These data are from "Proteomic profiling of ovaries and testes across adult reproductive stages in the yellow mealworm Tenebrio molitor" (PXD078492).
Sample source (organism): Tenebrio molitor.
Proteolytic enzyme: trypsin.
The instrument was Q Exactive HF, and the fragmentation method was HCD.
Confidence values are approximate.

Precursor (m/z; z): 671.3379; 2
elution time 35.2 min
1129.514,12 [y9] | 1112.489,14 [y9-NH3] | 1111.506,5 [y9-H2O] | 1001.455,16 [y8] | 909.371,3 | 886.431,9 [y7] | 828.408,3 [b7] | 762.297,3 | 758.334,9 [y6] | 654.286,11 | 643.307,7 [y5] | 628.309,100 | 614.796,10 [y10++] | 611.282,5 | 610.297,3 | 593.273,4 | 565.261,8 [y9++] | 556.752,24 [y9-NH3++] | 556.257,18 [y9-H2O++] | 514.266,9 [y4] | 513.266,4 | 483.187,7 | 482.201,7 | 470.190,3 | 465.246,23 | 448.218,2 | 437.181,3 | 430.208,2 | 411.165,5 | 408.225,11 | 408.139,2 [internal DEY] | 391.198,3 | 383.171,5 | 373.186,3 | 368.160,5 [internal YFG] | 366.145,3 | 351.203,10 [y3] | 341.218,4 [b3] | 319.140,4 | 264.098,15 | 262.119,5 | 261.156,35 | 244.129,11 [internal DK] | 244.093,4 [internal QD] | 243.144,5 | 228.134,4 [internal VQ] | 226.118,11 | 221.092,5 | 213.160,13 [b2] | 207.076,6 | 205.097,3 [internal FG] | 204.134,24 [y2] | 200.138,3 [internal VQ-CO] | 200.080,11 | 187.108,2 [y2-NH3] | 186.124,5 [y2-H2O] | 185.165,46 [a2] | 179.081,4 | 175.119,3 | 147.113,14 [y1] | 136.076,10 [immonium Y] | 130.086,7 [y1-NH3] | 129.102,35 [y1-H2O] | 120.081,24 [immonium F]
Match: LVQDKDEYFGK (confidence 99%)
PTMs: none
Calculated mass: 1340.6612 Da
Matched intensity: 54%
Bonds covered: 10 of 10
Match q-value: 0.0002
Measured neutral mass: 1340.661 Da
Stretches of unproven order: none